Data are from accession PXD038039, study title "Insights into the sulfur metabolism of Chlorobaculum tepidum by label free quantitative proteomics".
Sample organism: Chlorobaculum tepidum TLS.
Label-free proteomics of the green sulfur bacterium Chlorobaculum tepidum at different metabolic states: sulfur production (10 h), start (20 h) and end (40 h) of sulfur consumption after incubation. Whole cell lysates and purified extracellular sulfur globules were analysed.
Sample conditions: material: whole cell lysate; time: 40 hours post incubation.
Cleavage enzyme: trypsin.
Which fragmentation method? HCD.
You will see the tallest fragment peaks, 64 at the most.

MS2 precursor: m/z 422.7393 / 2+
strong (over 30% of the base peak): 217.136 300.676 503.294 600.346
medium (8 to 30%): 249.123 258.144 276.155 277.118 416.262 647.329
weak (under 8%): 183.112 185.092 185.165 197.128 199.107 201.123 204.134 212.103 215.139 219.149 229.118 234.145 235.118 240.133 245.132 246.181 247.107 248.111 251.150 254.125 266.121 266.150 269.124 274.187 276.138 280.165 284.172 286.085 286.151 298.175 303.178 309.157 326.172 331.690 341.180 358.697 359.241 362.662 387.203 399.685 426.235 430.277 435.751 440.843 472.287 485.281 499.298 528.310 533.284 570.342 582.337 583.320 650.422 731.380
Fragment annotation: 303.178 (y2) | 416.262 (y3) | 503.294 (y4) | 600.346 (y5) | 300.676 (y5^2) | 731.380 (y6) | 245.132 (b2) | 286.151 (y2-NH3) | 485.281 (y4-H2O) | 582.337 (y5-H2O) | 583.320 (y5-NH3) | 217.136 (a2) | 183.112 (int(SL-H2O)) | 185.092 (int(PS)) | 201.123 (int(SL)) | 280.165 (int(PSL-H2O)) | 298.175 (int(PSL)) | 426.235 (int(PSLQ))
Proposed sequence: LMPSLQR
Reliability: confident, 99%
Also possible: none
Modifications: none; Calculated monoisotopic mass: 843.4637 Da; Mass error: +0.5 ppm; Share of listed intensity explained: 57%; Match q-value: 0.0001; From protein: tRNA(Ile)-lysidine synthase (tilS, Q8KC15); Protein's organism: Chlorobaculum tepidum; Neutral mass: 843.464 Da